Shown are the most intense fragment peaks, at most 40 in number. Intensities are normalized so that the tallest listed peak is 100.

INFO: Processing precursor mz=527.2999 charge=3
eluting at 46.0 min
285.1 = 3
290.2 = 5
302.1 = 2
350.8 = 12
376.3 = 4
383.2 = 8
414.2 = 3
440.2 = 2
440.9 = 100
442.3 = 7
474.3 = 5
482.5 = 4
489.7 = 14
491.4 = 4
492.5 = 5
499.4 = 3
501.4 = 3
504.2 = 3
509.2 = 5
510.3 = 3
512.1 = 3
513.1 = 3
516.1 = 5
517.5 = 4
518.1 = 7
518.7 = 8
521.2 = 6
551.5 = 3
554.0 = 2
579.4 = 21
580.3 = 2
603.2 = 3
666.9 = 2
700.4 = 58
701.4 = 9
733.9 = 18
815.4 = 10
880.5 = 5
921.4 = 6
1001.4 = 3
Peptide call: (+229.16)-VLHWDPETVVR - 0.99
Modifications: a TMT 6/10/11-plex tag on the N-terminus
Calculated monoisotopic mass: 1578.8721 Da
Error: +3.6 ppm
Matched intensity: 72%
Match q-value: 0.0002
Protein match: Ras-related protein Rab-38 (Rab38, Q8QZZ8)
Position in protein: 50-60
Labelled peaks:
285.1 = 3 <?>
290.2 = 5 <b(3)(2+)>
302.1 = 2 <y(5)(2+)>
350.8 = 12 <y(6)(2+)>
376.3 = 4 <?>
383.2 = 8 <b(4)(2+)>
414.2 = 3 <a(2)>
440.2 = 2 <?>
440.9 = 100 <b(5)(2+)>
442.3 = 7 <b(2)>
474.3 = 5 <y(4)>
482.5 = 4 <?>
489.7 = 14 <b(6)(2+)>
491.4 = 4 <?>
492.5 = 5 <?>
499.4 = 3 <?>
501.4 = 3 <y(8)(2+)>
504.2 = 3 <?>
509.2 = 5 <?>
510.3 = 3 <?>
512.1 = 3 <?>
513.1 = 3 <?>
516.1 = 5 <?>
517.5 = 4 <?>
518.1 = 7 <?>
518.7 = 8 <?>
521.2 = 6 <?>
551.5 = 3 <a(3)>
554.0 = 2 <b(7)(2+)>
579.4 = 21 <b(3)>
580.3 = 2 <b(3) isotope>
603.2 = 3 <?>
666.9 = 2 <?>
700.4 = 58 <y(6)>
701.4 = 9 <y(6) isotope>
733.9 = 18 <?>
815.4 = 10 <y(7)>
880.5 = 5 <b(5)>
921.4 = 6 <?>
1001.4 = 3 <?>

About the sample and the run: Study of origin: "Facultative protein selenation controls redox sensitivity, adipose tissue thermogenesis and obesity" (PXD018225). The sample under study is from Mus musculus. Proteins were cut into peptides with trypsin. The spectra come from LTQ Orbitrap Velos, and fragmentation was by CID. Fragment m/z values are accurate only to about 0.5.